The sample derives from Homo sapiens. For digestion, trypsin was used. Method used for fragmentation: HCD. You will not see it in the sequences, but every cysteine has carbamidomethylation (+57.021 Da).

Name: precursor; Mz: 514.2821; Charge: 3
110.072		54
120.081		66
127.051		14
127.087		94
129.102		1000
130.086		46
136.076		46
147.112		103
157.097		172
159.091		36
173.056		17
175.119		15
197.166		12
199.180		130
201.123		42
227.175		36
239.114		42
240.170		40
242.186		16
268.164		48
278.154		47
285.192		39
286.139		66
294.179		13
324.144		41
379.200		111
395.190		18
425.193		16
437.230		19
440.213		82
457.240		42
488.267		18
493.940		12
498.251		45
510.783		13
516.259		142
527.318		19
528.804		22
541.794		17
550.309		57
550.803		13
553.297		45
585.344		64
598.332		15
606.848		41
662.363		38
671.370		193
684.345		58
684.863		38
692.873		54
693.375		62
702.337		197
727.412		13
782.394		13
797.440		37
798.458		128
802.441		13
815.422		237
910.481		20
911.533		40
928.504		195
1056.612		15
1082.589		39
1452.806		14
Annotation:
* 129.102 = y1-H2O
* 815.422 = y6
* 702.337 = y5
* 928.504 = y7
* 671.370 = y11++
* 516.259 = y4
* 379.200 = y3
* 147.112 = y1
* 286.139 = GDI internal
* 585.344 = y9++
* 550.309 = ILWH internal
* 110.072 = imm. H
* 278.154 = y2
* 130.086 = y1-NH3
* 498.251 = y4-H2O
* 239.114 = b3-H2O
* 662.363 = y11-H2O++
* 159.091 = imm. W
* 528.804 = y8++
* 437.230 = LWH internal
* 425.193 = WHT internal
Candidate: (carb)-GVGDIKILWHTMK
Confidence: confident
Could also be: none
PTMs: carbamylation on the N-terminus; Elemental formula: C70H113N19O18S; Monoisotopic mass: 1539.8232 Da; Share of listed intensity explained: 61%